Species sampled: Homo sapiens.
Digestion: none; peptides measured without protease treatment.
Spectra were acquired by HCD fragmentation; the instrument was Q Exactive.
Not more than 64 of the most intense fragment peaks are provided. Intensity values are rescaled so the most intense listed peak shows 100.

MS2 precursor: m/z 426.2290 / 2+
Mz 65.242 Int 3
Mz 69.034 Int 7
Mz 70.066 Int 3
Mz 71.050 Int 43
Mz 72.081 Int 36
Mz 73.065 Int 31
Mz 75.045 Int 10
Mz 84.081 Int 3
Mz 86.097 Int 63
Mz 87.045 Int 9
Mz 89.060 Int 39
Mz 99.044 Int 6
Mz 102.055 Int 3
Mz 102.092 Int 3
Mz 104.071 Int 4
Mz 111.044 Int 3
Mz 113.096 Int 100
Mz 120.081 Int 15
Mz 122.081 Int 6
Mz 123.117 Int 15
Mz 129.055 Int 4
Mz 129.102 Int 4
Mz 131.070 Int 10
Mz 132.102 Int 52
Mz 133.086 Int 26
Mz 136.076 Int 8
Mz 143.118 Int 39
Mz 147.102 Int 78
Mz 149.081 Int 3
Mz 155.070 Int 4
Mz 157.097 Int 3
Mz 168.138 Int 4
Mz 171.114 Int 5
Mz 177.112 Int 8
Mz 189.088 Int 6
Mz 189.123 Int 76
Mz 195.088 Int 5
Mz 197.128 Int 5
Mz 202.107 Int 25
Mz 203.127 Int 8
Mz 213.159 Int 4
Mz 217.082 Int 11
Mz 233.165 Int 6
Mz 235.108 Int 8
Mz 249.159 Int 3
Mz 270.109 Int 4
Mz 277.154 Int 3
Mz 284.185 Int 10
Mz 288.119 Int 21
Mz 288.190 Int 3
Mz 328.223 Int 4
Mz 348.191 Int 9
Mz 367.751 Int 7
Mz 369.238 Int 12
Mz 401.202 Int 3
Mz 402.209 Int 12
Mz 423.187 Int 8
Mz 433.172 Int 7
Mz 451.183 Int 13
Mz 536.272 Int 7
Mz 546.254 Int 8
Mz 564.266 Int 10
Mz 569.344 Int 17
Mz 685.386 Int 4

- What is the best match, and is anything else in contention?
  SEAYLVGL (confidence 99%)

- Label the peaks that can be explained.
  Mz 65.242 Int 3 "unknown"
Mz 69.034 Int 7 "unknown"
Mz 70.066 Int 3 "unknown"
Mz 71.050 Int 43 "unknown"
Mz 72.081 Int 36 "imm V"
Mz 73.065 Int 31 "unknown"
Mz 75.045 Int 10 "unknown"
Mz 84.081 Int 3 "unknown"
Mz 86.097 Int 63 "imm L/I"
Mz 87.045 Int 9 "unknown"
Mz 89.060 Int 39 "unknown"
Mz 99.044 Int 6 "unknown"
Mz 102.055 Int 3 "imm E"
Mz 102.092 Int 3 "unknown"
Mz 104.071 Int 4 "unknown"
Mz 111.044 Int 3 "unknown"
Mz 113.096 Int 100 "unknown"
Mz 120.081 Int 15 "unknown"
Mz 122.081 Int 6 "unknown"
Mz 123.117 Int 15 "unknown"
Mz 129.055 Int 4 "unknown"
Mz 129.102 Int 4 "unknown"
Mz 131.070 Int 10 "unknown"
Mz 132.102 Int 52 "y(1)"
Mz 133.086 Int 26 "unknown"
Mz 136.076 Int 8 "imm Y"
Mz 143.118 Int 39 "unknown"
Mz 147.102 Int 78 "unknown"
Mz 149.081 Int 3 "unknown"
Mz 155.070 Int 4 "unknown"
Mz 157.097 Int 3 "unknown"
Mz 168.138 Int 4 "unknown"
Mz 171.114 Int 5 "y(2)-H2O"
Mz 177.112 Int 8 "unknown"
Mz 189.088 Int 6 "a(2)"
Mz 189.123 Int 76 "y(2)"
Mz 195.088 Int 5 "unknown"
Mz 197.128 Int 5 "unknown"
Mz 202.107 Int 25 "unknown"
Mz 203.127 Int 8 "unknown"
Mz 213.159 Int 4 "unknown"
Mz 217.082 Int 11 "b(2)"
Mz 233.165 Int 6 "unknown"
Mz 235.108 Int 8 "unknown"
Mz 249.159 Int 3 "unknown"
Mz 270.109 Int 4 "b(3)-H2O"
Mz 277.154 Int 3 "unknown"
Mz 284.185 Int 10 "unknown"
Mz 288.119 Int 21 "b(3)"
Mz 288.190 Int 3 "y(3)"
Mz 328.223 Int 4 "unknown"
Mz 348.191 Int 9 "int. AYL"
Mz 367.751 Int 7 "unknown"
Mz 369.238 Int 12 "unknown"
Mz 401.202 Int 3 "unknown"
Mz 402.209 Int 12 "unknown"
Mz 423.187 Int 8 "a(4)"
Mz 433.172 Int 7 "b(4)-H2O"
Mz 451.183 Int 13 "b(4)"
Mz 536.272 Int 7 "a(5)"
Mz 546.254 Int 8 "b(5)-H2O"
Mz 564.266 Int 10 "b(5)"
Mz 569.344 Int 17 "unknown"
Mz 685.386 Int 4 "unknown"

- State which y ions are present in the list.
  y1, y2 and y3.

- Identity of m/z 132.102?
  That peak, m/z 132.102, is y(1): the last residue (L), charge 1+.

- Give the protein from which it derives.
  Histone H3.3 (H3-3A, P84243), residues 97 to 104; it is shared, with other genes numbering 2.